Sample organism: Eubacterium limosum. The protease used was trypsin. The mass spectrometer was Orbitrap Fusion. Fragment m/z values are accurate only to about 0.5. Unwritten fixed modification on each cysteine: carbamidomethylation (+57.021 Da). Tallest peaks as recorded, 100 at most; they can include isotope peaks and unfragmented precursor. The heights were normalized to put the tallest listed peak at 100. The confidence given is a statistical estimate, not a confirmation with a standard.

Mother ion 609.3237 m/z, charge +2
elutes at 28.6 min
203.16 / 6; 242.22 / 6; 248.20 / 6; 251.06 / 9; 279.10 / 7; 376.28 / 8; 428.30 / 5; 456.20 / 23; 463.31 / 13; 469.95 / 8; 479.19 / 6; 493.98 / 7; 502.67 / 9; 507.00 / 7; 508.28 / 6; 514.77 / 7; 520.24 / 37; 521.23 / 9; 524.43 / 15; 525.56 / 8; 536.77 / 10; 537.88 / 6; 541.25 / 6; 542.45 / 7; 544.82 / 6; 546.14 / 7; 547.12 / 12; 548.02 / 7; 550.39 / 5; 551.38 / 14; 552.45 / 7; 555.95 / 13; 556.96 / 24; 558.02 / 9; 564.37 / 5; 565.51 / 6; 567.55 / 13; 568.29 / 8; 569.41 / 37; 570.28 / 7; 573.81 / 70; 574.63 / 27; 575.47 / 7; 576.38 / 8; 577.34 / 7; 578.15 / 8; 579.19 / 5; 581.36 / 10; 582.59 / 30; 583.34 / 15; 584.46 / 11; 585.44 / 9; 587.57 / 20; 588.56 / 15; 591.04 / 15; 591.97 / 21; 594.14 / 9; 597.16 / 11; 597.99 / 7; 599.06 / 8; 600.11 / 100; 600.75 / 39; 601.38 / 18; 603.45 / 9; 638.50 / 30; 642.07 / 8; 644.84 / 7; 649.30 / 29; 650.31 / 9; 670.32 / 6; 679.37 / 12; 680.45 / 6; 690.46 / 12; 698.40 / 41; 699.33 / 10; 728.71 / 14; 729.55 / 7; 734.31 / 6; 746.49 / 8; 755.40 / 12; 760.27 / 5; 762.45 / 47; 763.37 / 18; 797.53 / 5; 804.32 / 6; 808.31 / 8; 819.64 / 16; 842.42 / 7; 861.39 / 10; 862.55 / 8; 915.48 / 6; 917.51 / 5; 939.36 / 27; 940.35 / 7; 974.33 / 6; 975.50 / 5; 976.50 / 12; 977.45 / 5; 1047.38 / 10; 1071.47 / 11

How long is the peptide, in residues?
It has 12 residues.

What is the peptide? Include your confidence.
{"GLADVLEGSQTK": "high"}

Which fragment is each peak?
248.20 is y(2), 376.28 is y(3), 463.31 is y(4), 520.24 is y(5), 649.30 is y(6), 762.45 is y(7), 861.39 is y(8), 976.50 is y(9), 524.43 is y(10) 2+, 242.22 is b(3), 456.20 is b(5), 569.41 is b(6), 698.40 is b(7), 755.40 is b(8), 842.42 is b(9), 1071.47 is b(11), 551.38 is b(6)-H2O, 428.30 is a(5), 600.11 is precursor-H2O 2+, 521.23 is y(5) 13C, 552.45 is b(6)-H2O 13C, 570.28 is b(6) 13C, 650.31 is y(6) 13C, 699.33 is b(7) 13C, 763.37 is y(7) 13C, 977.45 is y(9) 13C

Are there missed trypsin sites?
No.